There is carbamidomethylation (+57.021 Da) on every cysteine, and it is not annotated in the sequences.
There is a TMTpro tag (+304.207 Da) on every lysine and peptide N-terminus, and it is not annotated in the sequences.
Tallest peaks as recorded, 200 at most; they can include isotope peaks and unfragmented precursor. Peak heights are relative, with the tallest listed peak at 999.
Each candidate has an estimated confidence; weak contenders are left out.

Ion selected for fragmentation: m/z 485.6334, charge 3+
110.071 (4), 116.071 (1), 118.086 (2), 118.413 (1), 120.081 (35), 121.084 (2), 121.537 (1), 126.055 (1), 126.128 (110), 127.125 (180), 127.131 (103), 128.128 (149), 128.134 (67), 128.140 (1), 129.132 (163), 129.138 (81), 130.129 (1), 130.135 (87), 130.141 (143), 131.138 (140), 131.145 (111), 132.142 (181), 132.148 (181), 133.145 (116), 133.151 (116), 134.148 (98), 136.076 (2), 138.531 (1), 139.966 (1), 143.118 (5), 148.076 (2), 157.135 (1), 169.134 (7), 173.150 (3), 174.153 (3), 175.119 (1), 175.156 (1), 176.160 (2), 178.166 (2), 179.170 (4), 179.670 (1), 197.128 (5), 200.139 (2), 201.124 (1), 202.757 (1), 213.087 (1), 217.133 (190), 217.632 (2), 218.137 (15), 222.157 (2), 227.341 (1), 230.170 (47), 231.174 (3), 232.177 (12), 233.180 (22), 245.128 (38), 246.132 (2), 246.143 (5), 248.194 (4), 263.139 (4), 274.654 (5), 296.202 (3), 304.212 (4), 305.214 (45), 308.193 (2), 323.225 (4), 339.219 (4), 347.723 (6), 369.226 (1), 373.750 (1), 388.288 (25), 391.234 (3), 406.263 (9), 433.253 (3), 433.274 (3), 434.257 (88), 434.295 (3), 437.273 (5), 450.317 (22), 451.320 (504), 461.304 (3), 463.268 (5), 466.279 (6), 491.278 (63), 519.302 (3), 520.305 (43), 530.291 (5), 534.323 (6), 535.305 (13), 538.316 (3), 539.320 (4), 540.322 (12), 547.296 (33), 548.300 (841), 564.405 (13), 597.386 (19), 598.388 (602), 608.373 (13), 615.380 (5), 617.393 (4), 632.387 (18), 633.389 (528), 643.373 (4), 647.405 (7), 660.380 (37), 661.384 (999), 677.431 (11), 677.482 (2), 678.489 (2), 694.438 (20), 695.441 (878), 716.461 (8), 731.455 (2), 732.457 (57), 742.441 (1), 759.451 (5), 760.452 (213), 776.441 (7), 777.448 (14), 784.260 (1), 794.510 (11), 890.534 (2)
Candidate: EGGIVPFK - near certain
PTMs: only the fixed ones
Formula: C56[13C]14H113N11[15N]4O17
Monoisotopic mass: 1453.8790 Da
Matched intensity: 93%
Measured neutral mass: 1453.878 Da
Fragment matches: imm. F (120.081), imm. F M+1 (121.084), reporter (126.128), reporter (127.125), reporter (127.131), reporter (128.128), reporter (128.134), reporter (128.140), reporter (129.132), reporter (129.138), reporter (130.129), reporter (130.135), reporter (130.141), reporter (131.138), reporter (131.145), reporter (132.142), reporter (132.148), reporter (133.145), reporter (133.151), reporter (134.148), internal-VP-CO (169.134), internal-VP (197.128), internal-PF-CO (217.133), internal-PF-CO M+1 (218.137), internal-PF (245.128), internal-PF M+1 (246.132), whole tag (305.214), a1 (406.263), b1 (434.257), y1-NH3 (434.295), y1 (451.320), b2 (491.278), a3 (520.305), b3-H2O (530.291), b3 (548.300), y2 (598.388), a4 (633.389), b4-H2O (643.373), b4 (661.384), y3-H2O (677.431), y3 (695.441), a5 (732.457), b5-H2O (742.441), b5 (760.452), y4 (794.510)

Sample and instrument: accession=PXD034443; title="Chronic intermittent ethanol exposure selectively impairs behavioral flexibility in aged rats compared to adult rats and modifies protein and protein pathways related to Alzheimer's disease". The sample was obtained from Rattus norvegicus. The sample: material: hippocampus; time: young adult (8 weeks old at start); tmt mix: ethanol gavage and water gavage rats; fraction: 9. Proteolysis: trypsin. Tandem mass spectra were obtained on Q Exactive HF.